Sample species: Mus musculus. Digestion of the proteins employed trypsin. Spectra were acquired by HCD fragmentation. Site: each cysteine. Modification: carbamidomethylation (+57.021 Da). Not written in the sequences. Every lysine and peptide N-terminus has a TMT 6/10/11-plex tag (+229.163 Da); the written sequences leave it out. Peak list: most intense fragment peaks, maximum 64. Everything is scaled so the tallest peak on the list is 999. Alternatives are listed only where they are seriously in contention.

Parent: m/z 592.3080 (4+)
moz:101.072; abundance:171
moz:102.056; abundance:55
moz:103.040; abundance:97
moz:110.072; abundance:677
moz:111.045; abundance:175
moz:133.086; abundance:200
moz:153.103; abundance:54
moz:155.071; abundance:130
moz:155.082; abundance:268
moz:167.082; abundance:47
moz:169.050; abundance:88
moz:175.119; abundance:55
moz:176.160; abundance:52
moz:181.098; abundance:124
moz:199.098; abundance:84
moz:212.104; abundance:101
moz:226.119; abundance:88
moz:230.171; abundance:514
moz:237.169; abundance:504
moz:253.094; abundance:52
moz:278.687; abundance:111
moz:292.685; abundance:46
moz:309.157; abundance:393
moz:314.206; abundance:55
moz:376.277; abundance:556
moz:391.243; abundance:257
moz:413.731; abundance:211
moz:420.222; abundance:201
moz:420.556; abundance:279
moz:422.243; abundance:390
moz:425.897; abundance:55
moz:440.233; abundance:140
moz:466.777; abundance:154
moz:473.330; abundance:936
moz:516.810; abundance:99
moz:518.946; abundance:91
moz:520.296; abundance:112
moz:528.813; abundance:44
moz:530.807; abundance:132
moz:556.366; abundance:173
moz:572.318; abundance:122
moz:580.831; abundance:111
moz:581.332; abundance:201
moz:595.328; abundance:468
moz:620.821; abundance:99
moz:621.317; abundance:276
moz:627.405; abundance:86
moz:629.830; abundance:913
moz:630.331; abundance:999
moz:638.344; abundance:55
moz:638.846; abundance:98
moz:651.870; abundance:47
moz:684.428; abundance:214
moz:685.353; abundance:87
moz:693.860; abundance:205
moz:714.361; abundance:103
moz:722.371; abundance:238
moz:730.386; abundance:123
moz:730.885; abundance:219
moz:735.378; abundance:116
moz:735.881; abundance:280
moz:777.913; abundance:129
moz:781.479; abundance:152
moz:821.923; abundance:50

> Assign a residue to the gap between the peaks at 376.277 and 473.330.
The difference is 97.053, which corresponds to proline (P), residue mass 97.053.

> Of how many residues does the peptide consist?
16 residues in total.

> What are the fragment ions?
y1 376.277; y2 473.330; y2++ 237.169; y6++ 440.233; b4++ 422.243; b7++ 572.318; b8++ 629.830; b8+++ 420.222; b9++ 693.860; y3-H3PO4 556.366; y3-H3PO4++ 278.687; y4-H3PO4 627.405; y4-H3PO4++ 314.206; y5-H3PO4 684.428; y6-H3PO4 781.479; y6-H3PO4++ 391.243; b4-NH3++ 413.731; b8-H2O++ 620.821; b8-NH3++ 621.317; b10-H2O++ 735.378; int(PG) 155.082; int(PGA) 226.119; Q immonium 101.072; intact tag 230.171; b8+++ M+1 420.556; b8++ M+1 630.331

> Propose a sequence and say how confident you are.
1) RRWDQTADQTPGAT(ph)PK (99%)

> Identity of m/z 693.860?
Peak m/z 693.860 -> b9++: the first 9 residues (RRWDQTADQ), charge 2+.